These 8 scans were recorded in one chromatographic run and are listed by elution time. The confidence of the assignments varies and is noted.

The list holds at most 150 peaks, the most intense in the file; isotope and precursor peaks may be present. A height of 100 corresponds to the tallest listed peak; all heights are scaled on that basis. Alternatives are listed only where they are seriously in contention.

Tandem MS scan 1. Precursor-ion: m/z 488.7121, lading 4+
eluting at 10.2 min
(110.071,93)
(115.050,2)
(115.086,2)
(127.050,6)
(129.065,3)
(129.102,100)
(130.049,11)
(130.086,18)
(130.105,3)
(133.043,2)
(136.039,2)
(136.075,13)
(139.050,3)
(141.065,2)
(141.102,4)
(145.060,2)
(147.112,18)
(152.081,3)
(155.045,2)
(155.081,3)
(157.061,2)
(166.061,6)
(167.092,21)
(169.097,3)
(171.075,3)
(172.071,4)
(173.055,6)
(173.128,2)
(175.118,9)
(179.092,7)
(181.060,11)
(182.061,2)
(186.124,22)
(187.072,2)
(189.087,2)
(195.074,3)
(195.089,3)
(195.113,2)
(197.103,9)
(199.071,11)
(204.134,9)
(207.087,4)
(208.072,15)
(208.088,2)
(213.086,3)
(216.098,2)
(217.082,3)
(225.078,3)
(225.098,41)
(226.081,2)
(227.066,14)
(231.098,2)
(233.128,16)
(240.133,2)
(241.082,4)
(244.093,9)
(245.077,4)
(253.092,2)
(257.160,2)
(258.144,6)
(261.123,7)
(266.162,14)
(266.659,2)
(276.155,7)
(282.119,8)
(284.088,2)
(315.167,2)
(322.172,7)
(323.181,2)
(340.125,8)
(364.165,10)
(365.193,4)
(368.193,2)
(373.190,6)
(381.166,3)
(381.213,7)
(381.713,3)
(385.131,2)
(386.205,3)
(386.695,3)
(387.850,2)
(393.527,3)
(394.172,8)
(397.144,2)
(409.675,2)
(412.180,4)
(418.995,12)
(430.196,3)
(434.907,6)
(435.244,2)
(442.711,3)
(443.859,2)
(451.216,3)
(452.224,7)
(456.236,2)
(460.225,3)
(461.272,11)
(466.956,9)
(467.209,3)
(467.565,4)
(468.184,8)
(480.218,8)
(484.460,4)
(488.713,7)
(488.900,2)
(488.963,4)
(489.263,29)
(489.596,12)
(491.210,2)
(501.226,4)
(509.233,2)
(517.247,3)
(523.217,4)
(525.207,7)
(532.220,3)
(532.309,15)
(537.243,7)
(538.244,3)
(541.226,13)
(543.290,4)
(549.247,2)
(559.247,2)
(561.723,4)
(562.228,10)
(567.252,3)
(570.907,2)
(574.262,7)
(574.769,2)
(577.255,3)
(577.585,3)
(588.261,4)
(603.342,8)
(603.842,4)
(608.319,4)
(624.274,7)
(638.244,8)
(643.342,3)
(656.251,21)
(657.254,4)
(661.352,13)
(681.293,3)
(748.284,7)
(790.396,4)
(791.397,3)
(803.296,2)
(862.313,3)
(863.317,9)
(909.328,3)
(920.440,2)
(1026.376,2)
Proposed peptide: EDGKEDEGGNEEEAGKEK with an M+2 precursor
Reliability: 99%
Peak labels:
129.102	y1-H2O
130.086	y1-NH3
130.105	y1-H2O 13C
147.112	y1
207.087	b4-NH3++
217.082	a2
226.081	int. EGG-H2O
227.066	b2-H2O
244.093	int. EGG
245.077	b2
257.160	int. AGK
258.144	y2-H2O
266.659	y5++
276.155	y2
284.088	b3-H2O
315.167	int. GKE
322.172	y6-H2O++
364.165	y10+++
386.205	int. EAGK
386.695	y7-H2O++
412.180	b4-H2O
430.196	b4
451.216	y8-H2O++
460.225	y8++
461.272	y4
517.247	y9++
532.309	y5
537.243	y10-NH3++
541.226	b5-H2O
574.262	y11++
574.769	y11++ 13C
643.342	y6-H2O
656.251	b6-H2O
657.254	b6-H2O 13C
661.352	y6
790.396	y7
791.397	y7 13C
803.296	b7

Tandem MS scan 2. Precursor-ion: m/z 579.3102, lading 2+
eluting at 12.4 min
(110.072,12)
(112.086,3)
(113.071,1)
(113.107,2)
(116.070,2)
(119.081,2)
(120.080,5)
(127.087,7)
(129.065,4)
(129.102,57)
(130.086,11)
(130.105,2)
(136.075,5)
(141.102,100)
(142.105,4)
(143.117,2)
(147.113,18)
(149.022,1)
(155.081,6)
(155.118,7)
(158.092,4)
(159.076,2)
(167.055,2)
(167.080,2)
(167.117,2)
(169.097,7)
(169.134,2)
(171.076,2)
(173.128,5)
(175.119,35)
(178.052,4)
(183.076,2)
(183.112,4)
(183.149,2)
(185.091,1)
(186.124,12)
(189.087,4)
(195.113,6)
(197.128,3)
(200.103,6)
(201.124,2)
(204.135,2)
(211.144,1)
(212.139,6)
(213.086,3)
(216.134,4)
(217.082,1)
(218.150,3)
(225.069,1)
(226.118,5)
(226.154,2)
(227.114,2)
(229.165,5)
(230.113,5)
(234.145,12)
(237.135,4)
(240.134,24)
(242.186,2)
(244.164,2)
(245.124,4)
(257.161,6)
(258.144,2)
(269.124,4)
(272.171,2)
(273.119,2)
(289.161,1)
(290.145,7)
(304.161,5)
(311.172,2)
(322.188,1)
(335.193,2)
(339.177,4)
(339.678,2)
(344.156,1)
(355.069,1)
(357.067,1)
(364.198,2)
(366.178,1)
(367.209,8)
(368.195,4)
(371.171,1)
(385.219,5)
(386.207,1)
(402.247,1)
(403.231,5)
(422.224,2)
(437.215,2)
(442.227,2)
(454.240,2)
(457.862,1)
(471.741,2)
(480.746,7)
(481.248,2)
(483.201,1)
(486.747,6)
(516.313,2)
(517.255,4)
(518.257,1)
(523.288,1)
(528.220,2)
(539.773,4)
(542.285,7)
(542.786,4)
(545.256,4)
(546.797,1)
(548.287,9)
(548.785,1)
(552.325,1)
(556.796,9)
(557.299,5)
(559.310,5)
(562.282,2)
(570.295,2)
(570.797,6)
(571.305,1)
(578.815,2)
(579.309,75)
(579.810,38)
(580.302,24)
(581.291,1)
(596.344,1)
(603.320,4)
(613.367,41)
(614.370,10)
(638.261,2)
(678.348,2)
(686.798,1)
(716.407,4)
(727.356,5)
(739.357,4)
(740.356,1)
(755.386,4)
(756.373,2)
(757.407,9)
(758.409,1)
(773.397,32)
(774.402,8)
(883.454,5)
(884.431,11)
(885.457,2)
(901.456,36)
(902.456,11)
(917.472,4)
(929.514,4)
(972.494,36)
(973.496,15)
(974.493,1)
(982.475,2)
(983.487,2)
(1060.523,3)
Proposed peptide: [Carbamidomethyl]-KAQC[Carbamidomethyl]PIVER
Reliability: 70%
Runners-up: K[Carbamidomethyl]AQC[Carbamidomethyl]PIVER, probability 20%
Same sequence; the site is what is uncertain.
Peak labels under the best match:
112.086	imm R-NH3
158.092	y1-NH3
175.119	y1
186.124	b1
229.165	a2
240.134	b2-NH3
257.161	b2
304.161	y2
367.209	b3-H2O
368.195	b3-NH3
385.219	b3
386.207	y3-NH3
403.231	y3
442.227	y7-H2O++
486.747	y8++
516.313	y4
528.220	b4-NH3
570.797	precursor-NH3++
579.309	precursor++
579.810	precursor++ 13C
596.344	y5-NH3
613.367	y5
614.370	y5 13C
755.386	b6
756.373	y6-NH3
773.397	y6
774.402	y6 13C
884.431	y7-NH3
901.456	y7
902.456	y7 13C
972.494	y8
973.496	y8 13C
974.493	y8 13C2

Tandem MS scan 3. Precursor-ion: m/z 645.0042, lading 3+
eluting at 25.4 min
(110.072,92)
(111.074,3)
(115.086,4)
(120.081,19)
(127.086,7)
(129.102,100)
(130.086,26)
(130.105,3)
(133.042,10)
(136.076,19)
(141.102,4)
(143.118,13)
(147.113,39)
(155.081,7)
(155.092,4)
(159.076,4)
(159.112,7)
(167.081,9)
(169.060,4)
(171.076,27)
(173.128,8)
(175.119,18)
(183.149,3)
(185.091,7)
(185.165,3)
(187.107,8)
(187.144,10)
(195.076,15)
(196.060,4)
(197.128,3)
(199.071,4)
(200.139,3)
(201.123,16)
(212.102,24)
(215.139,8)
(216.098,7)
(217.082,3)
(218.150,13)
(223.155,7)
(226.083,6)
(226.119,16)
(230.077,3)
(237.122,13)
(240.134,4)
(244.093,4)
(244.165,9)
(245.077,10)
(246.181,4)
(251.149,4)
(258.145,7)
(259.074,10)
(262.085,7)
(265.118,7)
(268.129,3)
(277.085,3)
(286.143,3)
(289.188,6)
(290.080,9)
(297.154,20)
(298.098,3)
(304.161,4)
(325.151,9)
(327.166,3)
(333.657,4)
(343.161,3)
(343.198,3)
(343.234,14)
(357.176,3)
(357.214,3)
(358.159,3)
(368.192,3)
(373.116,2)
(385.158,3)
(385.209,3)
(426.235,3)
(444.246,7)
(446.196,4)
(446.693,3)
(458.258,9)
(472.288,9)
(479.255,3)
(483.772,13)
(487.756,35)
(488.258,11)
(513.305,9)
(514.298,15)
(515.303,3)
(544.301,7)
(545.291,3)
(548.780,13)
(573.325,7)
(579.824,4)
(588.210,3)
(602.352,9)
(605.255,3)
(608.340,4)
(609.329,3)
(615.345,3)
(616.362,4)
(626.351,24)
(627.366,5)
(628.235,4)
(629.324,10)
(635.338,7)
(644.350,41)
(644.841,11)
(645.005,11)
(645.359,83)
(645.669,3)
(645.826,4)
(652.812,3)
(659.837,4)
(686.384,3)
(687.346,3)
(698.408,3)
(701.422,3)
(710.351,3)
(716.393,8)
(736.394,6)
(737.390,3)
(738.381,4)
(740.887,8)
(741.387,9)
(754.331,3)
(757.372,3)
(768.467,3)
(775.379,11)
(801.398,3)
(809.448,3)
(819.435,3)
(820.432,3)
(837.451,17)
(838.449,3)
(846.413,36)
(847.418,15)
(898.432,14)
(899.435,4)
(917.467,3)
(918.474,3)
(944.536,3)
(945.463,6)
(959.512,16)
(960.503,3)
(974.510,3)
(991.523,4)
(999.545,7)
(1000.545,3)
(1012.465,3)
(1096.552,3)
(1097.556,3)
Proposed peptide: AN[Ammonia-loss]GVKPSTVHIAC[Carbamidomethyl]TPQAAK
Reliability: 70%
Peak labels:
110.072	imm H
111.074	imm H 13C
129.102	y1-H2O
130.086	y1-NH3
130.105	y1-H2O 13C
133.042	imm C(cam)
147.113	y1
169.060	b2
200.139	y2-H2O
201.123	y2-NH3
218.150	y2
226.083	b3
268.129	int. PST-H2O
286.143	int. PST
289.188	y3
297.154	a4
325.151	b4
327.166	int. TPQ
368.192	int. PQAA
385.209	int. PSTV
487.756	b10++
488.258	b10++ 13C
514.298	y5
515.303	y5 13C
544.301	b11++
548.780	y10++
579.824	b12++
615.345	y6
645.005	precursor+++
659.837	b13++
710.351	b14++
738.381	b8
740.887	y14++
741.387	y14++ 13C
757.372	y7-H2O
775.379	y7
809.448	a9
819.435	b9-H2O
820.432	b9-H2O 13C
837.451	b9
838.449	b9 13C
846.413	y8
847.418	y8 13C
959.512	y9
974.510	b10
1096.552	y10
1097.556	y10 13C

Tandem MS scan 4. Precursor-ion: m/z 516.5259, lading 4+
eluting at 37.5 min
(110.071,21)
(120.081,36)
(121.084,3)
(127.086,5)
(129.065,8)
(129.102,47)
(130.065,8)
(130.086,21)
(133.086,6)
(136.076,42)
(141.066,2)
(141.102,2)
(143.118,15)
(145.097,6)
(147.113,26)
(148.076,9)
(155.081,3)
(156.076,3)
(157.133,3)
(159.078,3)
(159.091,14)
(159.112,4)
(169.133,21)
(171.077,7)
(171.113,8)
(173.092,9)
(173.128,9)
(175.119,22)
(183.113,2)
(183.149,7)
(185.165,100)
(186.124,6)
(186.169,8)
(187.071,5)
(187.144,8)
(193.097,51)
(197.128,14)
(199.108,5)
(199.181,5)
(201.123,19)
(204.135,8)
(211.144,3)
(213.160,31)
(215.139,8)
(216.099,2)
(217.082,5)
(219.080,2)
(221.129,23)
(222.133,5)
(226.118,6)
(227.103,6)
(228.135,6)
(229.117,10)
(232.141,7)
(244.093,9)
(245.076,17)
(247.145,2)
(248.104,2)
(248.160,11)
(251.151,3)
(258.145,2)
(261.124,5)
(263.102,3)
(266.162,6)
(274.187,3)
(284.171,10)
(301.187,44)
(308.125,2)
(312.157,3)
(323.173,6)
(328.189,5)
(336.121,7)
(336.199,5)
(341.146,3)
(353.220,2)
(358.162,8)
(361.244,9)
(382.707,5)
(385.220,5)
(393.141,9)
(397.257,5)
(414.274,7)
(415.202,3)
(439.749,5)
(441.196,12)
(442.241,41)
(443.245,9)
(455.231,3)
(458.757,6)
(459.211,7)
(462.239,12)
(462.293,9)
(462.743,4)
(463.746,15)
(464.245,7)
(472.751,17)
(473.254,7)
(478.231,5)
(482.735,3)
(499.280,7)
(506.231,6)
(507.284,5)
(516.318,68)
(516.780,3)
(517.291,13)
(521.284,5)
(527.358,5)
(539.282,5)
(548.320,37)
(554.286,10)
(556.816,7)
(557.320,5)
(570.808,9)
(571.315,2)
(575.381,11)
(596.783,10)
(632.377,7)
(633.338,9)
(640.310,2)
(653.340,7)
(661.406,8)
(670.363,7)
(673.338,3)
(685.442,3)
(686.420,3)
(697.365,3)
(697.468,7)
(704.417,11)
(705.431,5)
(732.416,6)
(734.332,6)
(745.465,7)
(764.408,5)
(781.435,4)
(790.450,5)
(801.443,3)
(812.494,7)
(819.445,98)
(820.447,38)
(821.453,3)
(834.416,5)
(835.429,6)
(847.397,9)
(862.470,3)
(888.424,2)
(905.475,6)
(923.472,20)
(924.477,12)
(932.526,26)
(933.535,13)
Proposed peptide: [Carbamidomethyl]-RLDPNKYPVPENWLHK
Reliability: 25%
Runners-up: RLD[Carbamidomethyl]PNKYPVPENWLHK, probability 10%
Same sequence; the site is what is uncertain.
Peak labels under the best match:
110.071	imm H
129.102	y1-H2O
130.086	y1-NH3
136.076	imm Y
147.113	y1
159.091	imm W
266.162	y2-H2O
284.171	y2
341.146	int. PEN
382.707	b6-NH3++
397.257	y3
442.241	b3
443.245	b3 13C
462.239	y7++
462.743	y7++ 13C
463.746	b7-H2O++
464.245	b7-H2O++ 13C
472.751	b7++
473.254	b7++ 13C
570.808	b9++
571.315	b9++ 13C
640.310	int. PENWL
653.340	b5
764.408	b6-NH3
781.435	b6
923.472	y7
924.477	y7 13C

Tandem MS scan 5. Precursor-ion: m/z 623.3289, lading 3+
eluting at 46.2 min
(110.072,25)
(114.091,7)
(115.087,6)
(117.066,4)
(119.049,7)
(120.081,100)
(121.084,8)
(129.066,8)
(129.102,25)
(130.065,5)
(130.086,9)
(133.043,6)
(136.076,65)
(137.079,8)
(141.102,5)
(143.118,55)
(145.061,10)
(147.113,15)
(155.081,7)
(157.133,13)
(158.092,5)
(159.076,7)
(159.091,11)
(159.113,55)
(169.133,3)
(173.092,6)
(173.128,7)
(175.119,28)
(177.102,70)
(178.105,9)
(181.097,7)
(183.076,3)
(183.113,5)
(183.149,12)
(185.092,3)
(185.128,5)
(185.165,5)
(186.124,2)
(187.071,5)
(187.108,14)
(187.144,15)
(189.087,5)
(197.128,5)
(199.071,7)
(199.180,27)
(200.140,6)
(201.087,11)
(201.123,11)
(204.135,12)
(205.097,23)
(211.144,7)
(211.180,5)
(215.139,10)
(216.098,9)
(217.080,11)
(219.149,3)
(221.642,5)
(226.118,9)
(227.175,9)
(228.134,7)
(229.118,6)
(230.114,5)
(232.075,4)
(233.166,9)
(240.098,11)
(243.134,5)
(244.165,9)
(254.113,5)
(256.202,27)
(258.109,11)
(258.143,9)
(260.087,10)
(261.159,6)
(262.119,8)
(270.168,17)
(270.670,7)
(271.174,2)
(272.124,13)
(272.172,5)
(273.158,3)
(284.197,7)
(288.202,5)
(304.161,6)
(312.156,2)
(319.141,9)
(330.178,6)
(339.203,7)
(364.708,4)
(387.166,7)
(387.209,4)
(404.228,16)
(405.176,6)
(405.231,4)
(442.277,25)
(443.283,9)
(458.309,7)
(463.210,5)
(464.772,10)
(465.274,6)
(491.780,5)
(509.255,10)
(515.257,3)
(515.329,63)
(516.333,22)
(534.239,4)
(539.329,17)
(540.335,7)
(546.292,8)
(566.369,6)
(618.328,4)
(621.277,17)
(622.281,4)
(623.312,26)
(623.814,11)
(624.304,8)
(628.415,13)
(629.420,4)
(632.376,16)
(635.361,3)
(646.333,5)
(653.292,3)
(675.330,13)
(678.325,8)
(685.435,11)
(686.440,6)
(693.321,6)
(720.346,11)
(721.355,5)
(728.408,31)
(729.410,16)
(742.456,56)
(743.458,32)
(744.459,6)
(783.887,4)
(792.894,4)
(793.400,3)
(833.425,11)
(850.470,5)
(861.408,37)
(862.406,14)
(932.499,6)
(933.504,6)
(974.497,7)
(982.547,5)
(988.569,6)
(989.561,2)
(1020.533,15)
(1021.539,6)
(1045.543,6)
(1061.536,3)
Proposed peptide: [Carbamidomethyl]-LIEGLSHEVIVSAAC[Carbamidomethyl]GR
Reliability: 30%
Runners-up: LIEGLSH[Carbamidomethyl]EVIVSAAC[Carbamidomethyl]GR, probability 5%
Same sequence; the site is what is uncertain.
Peak labels under the best match:
110.072	imm H
133.043	imm C(cam)
143.118	a1
158.092	y1-NH3
175.119	y1
256.202	a2
284.197	b2
463.210	y4
621.277	y6
622.281	y6 13C
720.346	y7
721.355	y7 13C
783.887	y15-H2O++
792.894	y15++
793.400	y15++ 13C
833.425	y8
932.499	y9
933.504	y9 13C
1061.536	y10

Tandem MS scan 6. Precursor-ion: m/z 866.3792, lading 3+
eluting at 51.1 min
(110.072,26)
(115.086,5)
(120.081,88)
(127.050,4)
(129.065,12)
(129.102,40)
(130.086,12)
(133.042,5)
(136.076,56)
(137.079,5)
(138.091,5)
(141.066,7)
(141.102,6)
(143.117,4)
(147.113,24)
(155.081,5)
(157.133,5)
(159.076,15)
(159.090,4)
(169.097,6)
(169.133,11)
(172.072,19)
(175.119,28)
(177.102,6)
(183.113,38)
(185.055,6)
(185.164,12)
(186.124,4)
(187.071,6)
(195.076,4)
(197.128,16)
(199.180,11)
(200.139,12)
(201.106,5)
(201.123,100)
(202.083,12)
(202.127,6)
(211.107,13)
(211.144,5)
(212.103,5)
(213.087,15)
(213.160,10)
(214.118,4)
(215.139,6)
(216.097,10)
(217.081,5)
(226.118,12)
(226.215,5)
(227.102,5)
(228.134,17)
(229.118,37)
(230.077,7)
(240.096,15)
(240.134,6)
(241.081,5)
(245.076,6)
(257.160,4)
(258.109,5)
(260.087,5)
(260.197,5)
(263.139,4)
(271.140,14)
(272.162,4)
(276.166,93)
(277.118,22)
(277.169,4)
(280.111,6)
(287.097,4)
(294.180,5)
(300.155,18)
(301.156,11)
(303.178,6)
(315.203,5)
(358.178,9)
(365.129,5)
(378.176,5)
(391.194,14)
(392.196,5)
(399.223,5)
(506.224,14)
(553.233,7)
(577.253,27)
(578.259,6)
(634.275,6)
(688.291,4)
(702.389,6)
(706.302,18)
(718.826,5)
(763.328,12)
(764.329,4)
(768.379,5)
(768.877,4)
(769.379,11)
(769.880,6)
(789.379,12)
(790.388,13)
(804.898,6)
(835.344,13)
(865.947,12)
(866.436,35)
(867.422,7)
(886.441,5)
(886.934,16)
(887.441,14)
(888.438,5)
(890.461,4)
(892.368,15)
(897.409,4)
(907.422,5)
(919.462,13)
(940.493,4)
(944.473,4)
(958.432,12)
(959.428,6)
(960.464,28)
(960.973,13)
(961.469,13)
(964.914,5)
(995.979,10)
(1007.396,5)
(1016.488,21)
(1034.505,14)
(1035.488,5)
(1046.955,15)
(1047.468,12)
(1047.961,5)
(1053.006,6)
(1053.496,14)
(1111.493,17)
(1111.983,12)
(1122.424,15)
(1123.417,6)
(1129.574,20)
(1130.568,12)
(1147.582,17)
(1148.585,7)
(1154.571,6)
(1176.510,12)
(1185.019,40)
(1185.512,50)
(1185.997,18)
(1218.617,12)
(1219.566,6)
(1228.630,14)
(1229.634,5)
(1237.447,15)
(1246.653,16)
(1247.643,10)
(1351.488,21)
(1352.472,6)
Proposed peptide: EVFEFRPELVNDDD[Carbamidomethyl]EEADDTR
Reliability: 30%
Runners-up: EVFEFRPELVNDDDE[Carbamidomethyl]EADDTR, probability 25%; EVFEFRPELVNDDDEE[Carbamidomethyl]ADDTR, probability 15%
Same sequence; the site is what is uncertain.
Peak labels under the best match:
120.081	imm F
159.076	int. AD-CO
175.119	y1
185.164	int. LV-CO
186.124	int. VN-CO
187.071	int. AD
201.123	a2
202.083	int. ND-CO
202.127	a2 13C
211.107	b2-H2O
213.160	int. LV
214.118	int. VN
217.081	int. DT
227.102	int. PE
229.118	b2
230.077	int. ND
276.166	y2
277.118	int. FE
277.169	y2 13C
358.178	b3-H2O
391.194	y3
392.196	y3 13C
506.224	y4
577.253	y5
578.259	y5 13C
688.291	y6-H2O
706.302	y6
790.388	b6-H2O
835.344	y7
964.914	y16-NH3++
1007.396	y8
1016.488	b8-H2O
1034.505	b8
1046.955	y17++
1111.493	y18++
1122.424	y9
1123.417	y9 13C
1129.574	b9-H2O
1130.568	b9-H2O 13C
1147.582	b9
1148.585	b9 13C
1176.510	y19-NH3++
1185.019	y19++
1185.512	y19++ 13C
1228.630	b10-H2O
1229.634	b10-H2O 13C
1237.447	y10
1246.653	b10
1351.488	y11

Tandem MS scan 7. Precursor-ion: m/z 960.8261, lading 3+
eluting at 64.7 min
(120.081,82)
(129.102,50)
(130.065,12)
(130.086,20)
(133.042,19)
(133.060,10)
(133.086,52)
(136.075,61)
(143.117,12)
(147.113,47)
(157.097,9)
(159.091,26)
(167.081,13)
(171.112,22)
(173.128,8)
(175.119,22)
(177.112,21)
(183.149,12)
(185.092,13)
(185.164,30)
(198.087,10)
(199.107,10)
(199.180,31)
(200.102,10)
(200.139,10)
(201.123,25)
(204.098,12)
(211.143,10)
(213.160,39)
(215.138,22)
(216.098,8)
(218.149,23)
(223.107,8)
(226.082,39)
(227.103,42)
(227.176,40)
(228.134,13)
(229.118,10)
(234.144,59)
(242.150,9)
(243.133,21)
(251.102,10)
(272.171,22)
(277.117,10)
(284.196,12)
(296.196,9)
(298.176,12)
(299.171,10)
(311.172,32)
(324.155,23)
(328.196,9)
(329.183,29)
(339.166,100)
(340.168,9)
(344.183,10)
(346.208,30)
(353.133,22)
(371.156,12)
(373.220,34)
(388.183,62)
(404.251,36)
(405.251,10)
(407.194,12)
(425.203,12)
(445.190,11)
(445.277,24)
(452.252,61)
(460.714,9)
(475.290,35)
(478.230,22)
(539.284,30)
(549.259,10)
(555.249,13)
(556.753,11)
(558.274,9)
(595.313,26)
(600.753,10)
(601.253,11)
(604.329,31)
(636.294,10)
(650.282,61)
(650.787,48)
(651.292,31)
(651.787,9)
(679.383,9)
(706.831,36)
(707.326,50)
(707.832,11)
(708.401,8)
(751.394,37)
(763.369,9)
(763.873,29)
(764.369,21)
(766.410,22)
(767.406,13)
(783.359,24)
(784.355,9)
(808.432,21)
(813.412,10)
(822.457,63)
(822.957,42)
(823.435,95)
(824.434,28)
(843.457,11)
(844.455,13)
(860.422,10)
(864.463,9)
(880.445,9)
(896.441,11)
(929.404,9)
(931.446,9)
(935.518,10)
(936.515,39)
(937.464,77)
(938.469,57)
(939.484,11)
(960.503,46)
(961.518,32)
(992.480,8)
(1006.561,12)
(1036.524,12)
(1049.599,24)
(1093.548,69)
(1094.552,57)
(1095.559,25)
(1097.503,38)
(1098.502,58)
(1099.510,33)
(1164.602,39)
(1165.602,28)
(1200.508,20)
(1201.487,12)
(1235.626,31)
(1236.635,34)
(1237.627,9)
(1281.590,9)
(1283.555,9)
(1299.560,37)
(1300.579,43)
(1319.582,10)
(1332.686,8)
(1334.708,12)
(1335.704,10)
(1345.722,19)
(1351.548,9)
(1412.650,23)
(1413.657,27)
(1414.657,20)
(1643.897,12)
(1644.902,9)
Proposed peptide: SPIMADFSSQIRSNPELAALFESIQK with an M+1 precursor
Reliability: 90%
Peak labels:
120.081	imm F
129.102	y1-H2O
130.086	y1-NH3
147.113	y1
157.097	a2
167.081	b2-H2O
185.092	b2
298.176	b3
475.290	y4
604.329	y5
751.394	y6
843.457	y15-NH3++
935.518	y8
936.515	y8 13C
937.464	b17++
1006.561	y9
1345.722	y12

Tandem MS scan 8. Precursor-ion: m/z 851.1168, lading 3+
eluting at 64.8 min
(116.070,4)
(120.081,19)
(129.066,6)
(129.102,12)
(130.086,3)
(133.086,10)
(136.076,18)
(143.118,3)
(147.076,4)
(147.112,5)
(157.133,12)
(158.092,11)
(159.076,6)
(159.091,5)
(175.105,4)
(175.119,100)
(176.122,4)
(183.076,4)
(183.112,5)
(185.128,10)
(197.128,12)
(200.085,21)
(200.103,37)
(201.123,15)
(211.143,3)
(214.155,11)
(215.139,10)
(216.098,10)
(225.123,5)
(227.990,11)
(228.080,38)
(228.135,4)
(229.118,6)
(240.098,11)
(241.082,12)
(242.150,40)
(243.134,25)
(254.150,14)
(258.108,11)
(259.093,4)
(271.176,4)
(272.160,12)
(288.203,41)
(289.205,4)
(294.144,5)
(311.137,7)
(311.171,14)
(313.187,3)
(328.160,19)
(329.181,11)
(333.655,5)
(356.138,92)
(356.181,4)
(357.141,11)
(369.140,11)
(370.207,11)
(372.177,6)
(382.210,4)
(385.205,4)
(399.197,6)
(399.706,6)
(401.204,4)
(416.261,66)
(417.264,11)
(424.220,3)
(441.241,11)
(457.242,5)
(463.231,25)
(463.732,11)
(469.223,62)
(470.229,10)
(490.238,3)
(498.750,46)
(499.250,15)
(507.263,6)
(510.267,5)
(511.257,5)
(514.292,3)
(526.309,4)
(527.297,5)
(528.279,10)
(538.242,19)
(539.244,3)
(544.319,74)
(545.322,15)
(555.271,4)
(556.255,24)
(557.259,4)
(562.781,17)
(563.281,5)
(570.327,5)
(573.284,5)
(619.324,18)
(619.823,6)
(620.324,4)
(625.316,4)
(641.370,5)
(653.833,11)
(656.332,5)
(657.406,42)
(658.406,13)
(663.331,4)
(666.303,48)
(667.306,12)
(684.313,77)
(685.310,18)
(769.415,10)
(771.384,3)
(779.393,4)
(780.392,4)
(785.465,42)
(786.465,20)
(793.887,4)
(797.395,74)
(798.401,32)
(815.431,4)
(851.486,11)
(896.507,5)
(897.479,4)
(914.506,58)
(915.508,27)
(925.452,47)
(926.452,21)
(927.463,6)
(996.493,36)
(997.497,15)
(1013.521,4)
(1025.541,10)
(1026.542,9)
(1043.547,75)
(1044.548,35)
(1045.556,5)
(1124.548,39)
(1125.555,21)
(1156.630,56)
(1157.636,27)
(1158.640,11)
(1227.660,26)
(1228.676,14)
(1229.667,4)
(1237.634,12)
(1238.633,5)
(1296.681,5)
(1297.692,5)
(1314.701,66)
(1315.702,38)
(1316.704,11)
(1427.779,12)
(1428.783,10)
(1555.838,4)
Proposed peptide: unidentified

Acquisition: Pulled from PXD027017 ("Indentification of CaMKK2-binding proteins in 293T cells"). The sample was obtained from Homo sapiens. Sample details: strain: HEK293T; material: cells; genotype: Flag empty vector; treatment: pull-down control (Flag empty vector); extract: anti-Flag immunoprecipitate. Digestion protease: trypsin. Instrument: Q Exactive (fragmentation by HCD).